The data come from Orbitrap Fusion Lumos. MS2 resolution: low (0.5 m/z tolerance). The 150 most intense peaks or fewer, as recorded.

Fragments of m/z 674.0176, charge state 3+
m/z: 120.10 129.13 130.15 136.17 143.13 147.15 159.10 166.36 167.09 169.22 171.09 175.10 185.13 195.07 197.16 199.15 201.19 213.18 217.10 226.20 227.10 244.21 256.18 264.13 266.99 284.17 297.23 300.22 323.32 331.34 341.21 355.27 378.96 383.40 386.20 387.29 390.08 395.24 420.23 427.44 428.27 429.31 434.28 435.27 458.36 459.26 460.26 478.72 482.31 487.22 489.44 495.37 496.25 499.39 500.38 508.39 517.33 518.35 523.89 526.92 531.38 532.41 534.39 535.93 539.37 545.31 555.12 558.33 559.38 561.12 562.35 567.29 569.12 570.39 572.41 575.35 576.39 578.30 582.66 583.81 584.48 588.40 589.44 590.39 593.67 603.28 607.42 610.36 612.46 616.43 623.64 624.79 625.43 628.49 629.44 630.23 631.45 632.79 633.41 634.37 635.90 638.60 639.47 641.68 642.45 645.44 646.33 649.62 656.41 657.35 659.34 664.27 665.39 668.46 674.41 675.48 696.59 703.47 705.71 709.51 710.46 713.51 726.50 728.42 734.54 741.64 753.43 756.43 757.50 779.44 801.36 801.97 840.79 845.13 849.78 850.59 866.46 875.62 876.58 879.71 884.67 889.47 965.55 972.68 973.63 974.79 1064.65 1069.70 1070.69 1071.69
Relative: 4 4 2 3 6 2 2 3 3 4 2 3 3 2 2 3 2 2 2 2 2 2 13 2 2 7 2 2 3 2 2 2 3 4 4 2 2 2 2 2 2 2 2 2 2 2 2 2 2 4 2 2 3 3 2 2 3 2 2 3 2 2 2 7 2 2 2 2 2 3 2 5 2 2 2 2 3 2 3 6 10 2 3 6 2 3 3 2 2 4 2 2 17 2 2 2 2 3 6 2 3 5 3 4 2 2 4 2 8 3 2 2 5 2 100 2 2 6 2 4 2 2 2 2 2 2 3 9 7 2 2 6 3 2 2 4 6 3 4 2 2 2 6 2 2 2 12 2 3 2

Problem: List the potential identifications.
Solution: {"APAPPPPQPPPPS(+79.97)PLIPNR": "99%"}

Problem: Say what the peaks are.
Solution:
mz,ion
175.10,y1
386.20,y3
499.39,y4
612.46,y5
709.51,y6
876.58,y7
973.63,y8
535.93,y9²⁺
584.48,y10²⁺
632.79,y11²⁺
434.28,b5
531.38,b6
628.49,b7
756.43,b8
427.44,b9²⁺
656.41,b13²⁺
866.46,b17²⁺